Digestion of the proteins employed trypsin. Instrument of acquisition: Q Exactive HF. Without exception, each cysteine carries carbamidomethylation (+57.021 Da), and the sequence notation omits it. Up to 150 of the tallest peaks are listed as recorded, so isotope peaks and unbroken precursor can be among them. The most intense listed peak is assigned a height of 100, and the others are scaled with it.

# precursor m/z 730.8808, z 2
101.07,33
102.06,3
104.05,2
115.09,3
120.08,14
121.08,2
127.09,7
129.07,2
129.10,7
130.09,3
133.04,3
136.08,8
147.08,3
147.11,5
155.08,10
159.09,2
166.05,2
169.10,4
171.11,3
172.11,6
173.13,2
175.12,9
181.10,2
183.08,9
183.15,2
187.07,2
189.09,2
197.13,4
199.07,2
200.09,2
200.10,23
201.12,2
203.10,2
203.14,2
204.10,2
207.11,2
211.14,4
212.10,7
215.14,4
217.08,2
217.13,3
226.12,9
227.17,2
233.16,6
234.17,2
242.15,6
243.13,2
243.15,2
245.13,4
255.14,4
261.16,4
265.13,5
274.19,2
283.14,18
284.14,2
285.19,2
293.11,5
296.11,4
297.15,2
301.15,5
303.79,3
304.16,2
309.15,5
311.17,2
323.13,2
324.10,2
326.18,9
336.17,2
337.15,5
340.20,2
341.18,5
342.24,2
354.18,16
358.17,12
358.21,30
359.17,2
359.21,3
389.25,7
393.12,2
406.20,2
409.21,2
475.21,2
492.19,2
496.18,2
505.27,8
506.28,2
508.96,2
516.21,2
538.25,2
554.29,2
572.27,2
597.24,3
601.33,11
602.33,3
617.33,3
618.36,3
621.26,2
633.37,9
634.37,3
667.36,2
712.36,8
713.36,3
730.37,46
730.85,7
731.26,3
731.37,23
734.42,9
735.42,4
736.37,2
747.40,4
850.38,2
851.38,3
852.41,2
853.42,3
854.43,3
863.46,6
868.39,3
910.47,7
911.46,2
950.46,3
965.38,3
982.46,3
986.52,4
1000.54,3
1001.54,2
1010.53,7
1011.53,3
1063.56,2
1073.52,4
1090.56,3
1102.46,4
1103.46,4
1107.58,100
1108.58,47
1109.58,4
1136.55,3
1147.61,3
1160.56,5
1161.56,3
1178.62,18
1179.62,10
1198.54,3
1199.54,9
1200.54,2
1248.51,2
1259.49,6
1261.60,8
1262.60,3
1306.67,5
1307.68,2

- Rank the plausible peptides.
  GPQAPFETPYVVR
Estimated probability: 0.99

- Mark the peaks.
  101.07: imm Q; 102.06: imm E; 120.08: imm F; 121.08: imm F+i; 127.09: a2; 136.08: imm Y; 155.08: b2; 175.12: y1; 255.14: a3; 265.13: b3-H2O; 274.19: y2; 283.14: b3; 284.14: b3+i; 297.15: PQA internal; 326.18: a4; 336.17: b4-H2O; 337.15: b4-NH3; 354.18: b4; 475.21: PFET internal; 554.29: y9^2; 572.27: PFETP internal; 633.37: y5; 634.37: y5+i; 734.42: y6; 735.42: y6+i; 863.46: y7; 1010.53: y8; 1011.53: y8+i; 1090.56: y9-NH3; 1107.58: y9; 1108.58: y9+i; 1109.58: y9+2i; 1178.62: y10; 1179.62: y10+i; 1306.67: y11; 1307.68: y11+i